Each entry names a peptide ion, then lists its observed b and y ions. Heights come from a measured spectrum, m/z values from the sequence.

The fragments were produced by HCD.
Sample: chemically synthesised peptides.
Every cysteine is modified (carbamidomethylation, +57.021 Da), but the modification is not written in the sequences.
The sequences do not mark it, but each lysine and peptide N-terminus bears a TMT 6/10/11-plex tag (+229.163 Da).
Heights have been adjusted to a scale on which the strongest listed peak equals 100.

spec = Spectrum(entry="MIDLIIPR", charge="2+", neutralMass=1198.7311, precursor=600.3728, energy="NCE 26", ions={175.119: (7, "y1"), 272.172: (14, "y2"), 361.211: (13, "b1"), 385.256: (4, "y3"), 474.295: (7, "b2"), 498.340: (2, "y4"), 589.322: (100, "b3"), 611.424: (96, "y5"), 702.406: (9, "b4"), 726.451: (8, "y6"), 815.490: (22, "b5"), 839.535: (13, "y7"), 928.574: (30, "b6"), 1025.627: (3, "b7")})

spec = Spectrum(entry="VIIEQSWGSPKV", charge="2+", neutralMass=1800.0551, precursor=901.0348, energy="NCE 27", ions={329.239: (70, "b1"), 442.323: (64, "b2"), 555.407: (57, "b3"), 572.397: (100, "y3"), 659.429: (21, "y4"), 684.449: (47, "b4"), 716.450: (52, "y5"), 812.508: (40, "b5"), 842.495: (72, "b11(2+)"), 899.540: (40, "b6"), 902.530: (34, "y6"), 989.562: (42, "y7"), 1085.619: (17, "b7"), 1117.620: (30, "y8"), 1142.641: (17, "b8"), 1229.673: (47, "b9"), 1246.663: (39, "y9"), 1359.747: (31, "y10"), 1472.831: (33, "y11")})

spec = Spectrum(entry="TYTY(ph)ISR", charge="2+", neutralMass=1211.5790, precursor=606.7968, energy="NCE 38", ions={175.119: (100, "y1"), 262.151: (12, "y2"), 331.218: (24, "b1"), 494.281: (13, "b2"), 595.329: (22, "b3"), 719.312: (7, "y5"), 838.359: (24, "b4"), 882.376: (12, "y6"), 1038.475: (31, "b6")})

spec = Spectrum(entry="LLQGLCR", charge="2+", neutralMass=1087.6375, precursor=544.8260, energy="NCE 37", ions={175.119: (86, "y1"), 335.150: (8, "y2"), 343.254: (64, "b1"), 456.338: (45, "b2"), 505.255: (20, "y4"), 584.397: (35, "b3"), 633.314: (26, "y5"), 641.418: (100, "b4"), 746.398: (65, "y6"), 754.502: (54, "b5")})

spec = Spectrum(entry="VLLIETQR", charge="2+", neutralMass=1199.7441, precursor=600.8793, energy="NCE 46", ions={175.119: (73, "y1"), 303.178: (12, "y2"), 329.239: (68, "b1"), 404.225: (33, "y3"), 442.323: (96, "b2"), 533.268: (8, "y4"), 555.407: (100, "b3"), 646.352: (10, "y5"), 668.491: (27, "b4"), 759.436: (10, "y6"), 797.533: (13, "b5"), 872.520: (15, "y7"), 898.581: (1, "b6")})

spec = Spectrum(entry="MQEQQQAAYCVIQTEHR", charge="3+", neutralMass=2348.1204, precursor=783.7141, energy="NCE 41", ions={175.119: (82, "y1"), 312.178: (47, "y2"), 361.211: (66, "b1"), 441.220: (11, "y3"), 489.269: (88, "b2"), 542.268: (18, "y4"), 618.312: (100, "b3"), 670.327: (29, "y5"), 746.370: (85, "b4"), 783.411: (62, "y6"), 874.429: (57, "b5"), 882.479: (18, "y7"), 1002.488: (24, "b6"), 1042.510: (27, "y8"), 1073.525: (15, "b7"), 1144.562: (12, "b8"), 1205.573: (16, "y9"), 1276.610: (13, "y10")})

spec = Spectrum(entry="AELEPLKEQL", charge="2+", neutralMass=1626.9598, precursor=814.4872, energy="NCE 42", ions={260.160: (1, "y2"), 301.207: (42, "b1"), 430.250: (100, "b2"), 543.334: (41, "b3"), 620.389: (9, "b7(2+)"), 672.377: (63, "b4"), 684.911: (8, "b8(2+)"), 746.461: (15, "y4"), 748.940: (3, "b9(2+)"), 769.429: (11, "b5"), 859.545: (3, "y5"), 882.513: (7, "b6"), 956.598: (27, "y6"), 1085.640: (6, "y7"), 1198.724: (2, "y8"), 1327.767: (1, "y9")})

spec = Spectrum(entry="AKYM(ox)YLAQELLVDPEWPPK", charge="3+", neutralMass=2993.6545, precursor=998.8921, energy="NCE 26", ions={285.694: (7, "y3(2+)"), 376.276: (14, "y1"), 473.328: (7, "y2"), 491.782: (21, "y6(2+)"), 570.381: (100, "y3"), 658.378: (4, "b7(2+)"), 722.407: (11, "b8(2+)"), 756.461: (14, "y4"), 786.928: (29, "b9(2+)"), 843.470: (64, "b10(2+)"), 885.503: (4, "y5"), 900.013: (75, "b11(2+)"), 949.547: (50, "b12(2+)"), 982.556: (54, "y6"), 1007.060: (79, "b13(2+)"), 1097.583: (29, "y7"), 1120.108: (14, "b15(2+)"), 1196.651: (11, "y8"), 1213.148: (14, "b16(2+)")})